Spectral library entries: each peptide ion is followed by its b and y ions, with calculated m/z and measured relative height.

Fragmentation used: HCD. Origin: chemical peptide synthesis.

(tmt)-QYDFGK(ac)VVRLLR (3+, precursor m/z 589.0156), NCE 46
{120.081, 63} immonium F
{175.119, 100} y1
{288.203, 14} y2
{328.732, 5} y5++
{358.229, 61} b1
{401.287, 22} y3
{463.319, 4} y7++
{491.830, 6} y8++
{521.292, 21} b2
{565.364, 57} y9++
{636.319, 97} b3
{656.457, 5} y5
{682.880, 7} b9++
{704.409, 4} y11++
{783.387, 12} b4
{840.409, 24} b5
{1010.514, 13} b6

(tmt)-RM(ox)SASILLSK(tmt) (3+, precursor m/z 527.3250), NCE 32
{288.700, 7} y3++
{376.276, 20} y1
{389.708, 13} b5++
{446.250, 30} b6++
{463.308, 100} y2
{502.792, 60} b7++
{559.334, 20} b8++
{576.392, 63} y3
{602.850, 3} b9++
{689.476, 17} y4
{891.492, 3} b6

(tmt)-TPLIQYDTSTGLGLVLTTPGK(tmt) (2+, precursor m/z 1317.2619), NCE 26
{331.218, 27} b1
{376.276, 11} y1
{530.350, 100} y3
{541.355, 9} b3
{631.398, 30} y4
{654.439, 22} b4
{732.445, 30} y5
{782.497, 11} b5
{845.529, 30} y6
{944.598, 16} y7
{945.561, 10} b6
{1060.588, 22} b7
{1114.703, 14} y9
{1152.157, 13} y20++
{1161.635, 5} b8
{1248.667, 7} b9
{1284.809, 10} y11
{1519.821, 9} b12
{1573.936, 8} y14
{1689.926, 7} b14
{1788.995, 8} b15

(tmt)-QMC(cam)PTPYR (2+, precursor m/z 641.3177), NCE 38
{175.119, 100} y1
{338.182, 4} y2
{358.229, 84} b1
{435.235, 26} y3
{489.269, 47} b2
{536.283, 3} y4
{633.336, 39} y5
{649.300, 84} b3
{746.353, 5} b4
{793.366, 18} y6
{847.400, 48} b5
{924.407, 31} y7
{1107.516, 12} b7

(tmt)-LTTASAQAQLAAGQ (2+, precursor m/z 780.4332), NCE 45
{147.076, 36} y1
{204.098, 31} y2
{275.135, 5} y3
{343.254, 29} b1
{444.302, 27} b2
{545.350, 47} b3
{616.387, 71} b4
{703.419, 100} b5
{774.456, 60} b6
{902.514, 52} b7
{973.552, 22} b8
{1101.610, 7} b9

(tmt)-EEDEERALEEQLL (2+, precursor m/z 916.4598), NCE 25
{132.102, 1} y1
{245.186, 4} y2
{359.213, 8} b1
{373.245, 3} y3
{488.255, 8} b2
{502.287, 1} y4
{509.238, 5} b6++
{544.757, 2} b7++
{601.299, 6} b8++
{603.282, 37} b3
{665.820, 29} b9++
{730.341, 32} b10++
{732.325, 16} b4
{794.370, 61} b11++
{850.912, 100} b12++
{861.368, 8} b5
{971.552, 8} y8
{1017.469, 3} b6
{1100.595, 10} y9
{1201.590, 2} b8
{1229.637, 18} y10
{1330.632, 2} b9
{1344.664, 3} y11
{1459.675, 2} b10
{1473.707, 2} y12

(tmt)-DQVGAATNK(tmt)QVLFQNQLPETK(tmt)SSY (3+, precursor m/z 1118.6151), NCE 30
{345.197, 24} b1
{473.256, 14} b2
{520.777, 7} y7++
{572.324, 14} b3
{672.388, 10} b9++
{700.383, 7} b5
{713.403, 7} y4
{736.417, 24} b10++
{771.420, 7} b6
{785.951, 45} b11++
{814.451, 10} y5
{842.493, 45} b12++
{916.028, 24} b13++
{943.493, 3} y6
{980.057, 24} b14++
{1037.078, 21} b15++
{1040.546, 100} y7
{1101.108, 45} b16++
{1153.630, 21} y8
{1157.650, 48} b17++
{1184.667, 3} y16++
{1391.761, 7} y21++
{1395.732, 10} y10
{1523.790, 3} y11
{1670.859, 7} y12

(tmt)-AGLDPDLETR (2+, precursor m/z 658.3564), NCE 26
{175.119, 4} y1
{276.167, 25} y2
{301.207, 3} b1
{471.313, 3} b3
{518.293, 31} y4
{586.340, 100} b4
{730.373, 86} y6
{798.419, 22} b6
{911.504, 2} b7
{1015.505, 3} y9
{1040.546, 14} b8
{1141.594, 1} b9

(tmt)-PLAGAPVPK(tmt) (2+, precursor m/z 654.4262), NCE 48
{327.223, 5} b1
{376.276, 20} y1
{440.307, 32} b2
{473.328, 100} y2
{511.344, 25} b3
{568.366, 42} b4
{572.397, 3} y3
{639.403, 25} b5
{669.450, 4} y4
{736.456, 3} b6

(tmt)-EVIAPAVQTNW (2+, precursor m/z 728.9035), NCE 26
{205.097, 6} y1
{319.140, 16} y2
{359.213, 4} b1
{420.188, 10} y3
{458.281, 8} b2
{548.246, 7} y4
{571.365, 27} b3
{642.402, 89} b4
{647.315, 2} y5
{739.455, 4} b5
{810.492, 77} b6
{815.405, 9} y7
{886.442, 3} y8
{909.561, 100} b7
{1037.619, 57} b8
{1138.667, 23} b9
{1252.710, 5} b10

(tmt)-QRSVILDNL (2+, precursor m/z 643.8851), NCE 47
{132.102, 15} y1
{246.145, 10} y2
{350.719, 75} b4++
{358.229, 44} b1
{407.261, 56} b5++
{463.803, 24} b6++
{514.330, 20} b2
{521.316, 100} b7++
{578.338, 4} b8++
{587.340, 4} y5
{601.362, 21} b3
{700.430, 38} b4
{813.514, 31} b5
{926.598, 6} b6
{929.541, 3} y8
{1041.625, 17} b7